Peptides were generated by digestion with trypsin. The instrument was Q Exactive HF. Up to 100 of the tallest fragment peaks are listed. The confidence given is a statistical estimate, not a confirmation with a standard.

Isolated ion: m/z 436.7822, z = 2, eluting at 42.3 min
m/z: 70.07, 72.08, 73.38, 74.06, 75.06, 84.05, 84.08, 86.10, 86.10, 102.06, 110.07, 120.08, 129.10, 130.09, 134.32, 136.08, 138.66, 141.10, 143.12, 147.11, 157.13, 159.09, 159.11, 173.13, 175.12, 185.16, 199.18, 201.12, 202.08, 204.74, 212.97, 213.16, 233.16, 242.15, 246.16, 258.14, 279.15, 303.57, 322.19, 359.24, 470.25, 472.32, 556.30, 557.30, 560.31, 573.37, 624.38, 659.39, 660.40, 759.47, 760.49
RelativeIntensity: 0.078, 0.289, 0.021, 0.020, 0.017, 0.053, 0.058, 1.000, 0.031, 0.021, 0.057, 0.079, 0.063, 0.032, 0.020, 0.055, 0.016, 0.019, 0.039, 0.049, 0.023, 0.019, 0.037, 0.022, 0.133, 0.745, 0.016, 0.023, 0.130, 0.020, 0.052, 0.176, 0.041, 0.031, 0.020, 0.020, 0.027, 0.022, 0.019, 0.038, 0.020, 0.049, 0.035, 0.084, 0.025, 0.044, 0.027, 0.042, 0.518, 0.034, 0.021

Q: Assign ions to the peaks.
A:
* 175.12 = y1
* 246.16 = y2
* 359.24 = y3
* 472.32 = y4
* 573.37 = y5
* 660.40 = y6
* 759.47 = y7
* 213.16 = b2
* 322.19 = y6-NH3 2+
* 185.16 = a2
* 72.08 = imm(V)
* 74.06 = imm(T)
* 86.10 = imm(L/I)

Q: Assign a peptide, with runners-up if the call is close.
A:
1) LVSTLIAR - 99%

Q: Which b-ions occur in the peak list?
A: b2.